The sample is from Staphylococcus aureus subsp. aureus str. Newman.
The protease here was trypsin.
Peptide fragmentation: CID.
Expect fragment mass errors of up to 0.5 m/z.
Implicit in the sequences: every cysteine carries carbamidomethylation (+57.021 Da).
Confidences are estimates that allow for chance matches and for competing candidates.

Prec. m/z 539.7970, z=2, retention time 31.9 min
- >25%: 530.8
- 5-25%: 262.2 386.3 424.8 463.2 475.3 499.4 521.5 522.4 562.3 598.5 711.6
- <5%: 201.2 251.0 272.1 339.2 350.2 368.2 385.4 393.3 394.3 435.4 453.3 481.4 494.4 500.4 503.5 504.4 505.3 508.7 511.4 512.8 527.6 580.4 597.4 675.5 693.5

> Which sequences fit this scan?
ETHLVISNR(+10) - near certain

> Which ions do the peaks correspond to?
350.2 b3-H2O
386.3 y3
424.8 y7(2+)
475.3 y8(2+)
499.4 y4
500.4 y4 M+1
530.8 parent-H2O(2+)
562.3 b5-H2O
580.4 b5
598.5 y5
675.5 b6-H2O
711.6 y6